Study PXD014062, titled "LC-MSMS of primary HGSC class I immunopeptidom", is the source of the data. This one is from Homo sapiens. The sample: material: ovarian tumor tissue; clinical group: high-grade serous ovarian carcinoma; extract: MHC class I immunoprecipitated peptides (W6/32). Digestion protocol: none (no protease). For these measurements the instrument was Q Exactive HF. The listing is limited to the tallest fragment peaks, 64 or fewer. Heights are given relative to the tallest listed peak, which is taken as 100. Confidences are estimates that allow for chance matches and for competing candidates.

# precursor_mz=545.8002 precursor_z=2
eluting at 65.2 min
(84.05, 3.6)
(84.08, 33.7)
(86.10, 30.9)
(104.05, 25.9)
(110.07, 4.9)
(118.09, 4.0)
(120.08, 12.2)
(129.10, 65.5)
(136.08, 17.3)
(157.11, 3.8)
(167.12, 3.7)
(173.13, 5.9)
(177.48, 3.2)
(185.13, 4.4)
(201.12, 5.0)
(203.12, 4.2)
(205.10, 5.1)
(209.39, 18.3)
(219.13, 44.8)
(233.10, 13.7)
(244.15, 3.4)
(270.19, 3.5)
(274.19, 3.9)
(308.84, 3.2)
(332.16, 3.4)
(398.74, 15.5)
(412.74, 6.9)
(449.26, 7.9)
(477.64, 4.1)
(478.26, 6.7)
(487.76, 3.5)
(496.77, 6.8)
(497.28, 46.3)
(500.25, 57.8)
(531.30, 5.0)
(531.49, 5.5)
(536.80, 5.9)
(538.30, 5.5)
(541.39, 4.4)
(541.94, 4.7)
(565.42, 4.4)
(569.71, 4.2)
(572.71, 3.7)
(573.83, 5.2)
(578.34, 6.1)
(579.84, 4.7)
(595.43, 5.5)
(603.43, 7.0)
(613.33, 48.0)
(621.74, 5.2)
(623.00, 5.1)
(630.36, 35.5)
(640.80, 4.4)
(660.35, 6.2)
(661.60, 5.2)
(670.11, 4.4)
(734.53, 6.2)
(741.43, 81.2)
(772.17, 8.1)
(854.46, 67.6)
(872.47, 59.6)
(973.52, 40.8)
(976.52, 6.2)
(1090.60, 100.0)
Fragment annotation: y(1) +V = 118.09; y(2) +T = 219.13; b(2) +RL = 270.19; b(4) +DD = 500.25; b(5) +L = 613.33; b(6) +K = 741.43; b(7) +M = 872.47; b(8) +T = 973.52; y(2)-H2O = 201.12; y(3)-H2O = 332.16; b(7)-H2O = 854.46; b(8)-H2O++ = 478.26; precursor-H2O++ = 536.80; precursor = 1090.60; int(MT-CO) = 205.10; int(MT) = 233.10; immonium K-NH3 = 84.08; immonium L/I = 86.10; immonium M = 104.05
Hits: {"RLDDLKMTV": "almost certain, 99%"}
Modified residues: none
Chemical formula: C46H83N13O15S
Calculated monoisotopic mass: 1089.5852 Da
Intensity explained: 61%
Taxon: Homo sapiens
Observed mass: 1089.586 Da